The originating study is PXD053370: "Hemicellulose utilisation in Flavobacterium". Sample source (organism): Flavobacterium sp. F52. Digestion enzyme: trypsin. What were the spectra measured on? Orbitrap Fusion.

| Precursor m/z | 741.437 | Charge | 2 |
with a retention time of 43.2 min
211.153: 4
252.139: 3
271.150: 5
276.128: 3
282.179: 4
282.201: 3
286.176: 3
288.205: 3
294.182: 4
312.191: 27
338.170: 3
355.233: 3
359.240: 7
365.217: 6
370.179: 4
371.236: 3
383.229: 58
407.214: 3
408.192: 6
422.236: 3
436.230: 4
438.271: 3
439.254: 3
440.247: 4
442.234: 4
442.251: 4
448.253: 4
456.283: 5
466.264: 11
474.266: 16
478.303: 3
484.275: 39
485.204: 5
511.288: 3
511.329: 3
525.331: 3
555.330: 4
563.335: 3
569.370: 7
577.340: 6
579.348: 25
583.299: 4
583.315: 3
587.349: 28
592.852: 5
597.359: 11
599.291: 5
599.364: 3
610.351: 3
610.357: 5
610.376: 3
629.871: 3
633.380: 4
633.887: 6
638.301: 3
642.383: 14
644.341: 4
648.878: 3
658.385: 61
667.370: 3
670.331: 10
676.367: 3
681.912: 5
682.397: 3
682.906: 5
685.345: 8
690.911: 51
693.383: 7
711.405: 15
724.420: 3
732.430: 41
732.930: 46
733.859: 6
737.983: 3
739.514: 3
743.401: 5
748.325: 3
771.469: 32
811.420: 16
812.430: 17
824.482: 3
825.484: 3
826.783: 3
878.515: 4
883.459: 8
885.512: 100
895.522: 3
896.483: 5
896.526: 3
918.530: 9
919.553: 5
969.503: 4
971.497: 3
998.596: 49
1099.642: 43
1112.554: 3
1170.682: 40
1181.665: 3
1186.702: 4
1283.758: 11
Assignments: 288.205 -> y2 +IR, 359.240 -> y3 +A, 474.266 -> y4 +D, 587.349 -> y5 +L, 658.385 -> y6 +A, 771.469 -> y7 +L, 885.512 -> y8 +N, 998.596 -> y9 +I, 1099.642 -> y10 +T, 1170.682 -> y11 +A, 1283.758 -> y12 +I, 642.383 -> y12++, 690.911 -> y13++ +P, 312.191 -> b3 +TPI, 383.229 -> b4 +A, 484.275 -> b5 +T, 597.359 -> b6 +I, 711.405 -> b7 +N, 824.482 -> b8 +L, 895.522 -> b9 +A, 633.380 -> y12-H2O++, 681.912 -> y13-H2O++, 682.397 -> y13-NH3++, 294.182 -> b3-H2O, 365.217 -> b4-H2O, 466.264 -> b5-H2O, 579.348 -> b6-H2O, 355.233 -> a4, 456.283 -> a5, 732.430 -> precursor-H2O++, 282.179 -> PIA internal, 286.176 -> IAT internal, 610.351 -> PIATIN internal, 633.887 -> y12-H2O++ M+1, 732.930 -> precursor-H2O++ M+1, 896.526 -> b9 M+1
Hits:
- TPIATINLALDAIR - secure, 99%
Mods: none; Theoretical neutral mass: 1480.8613 Da; Bonds covered: 12 of 13; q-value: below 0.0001; Order taken from the database: I13-R14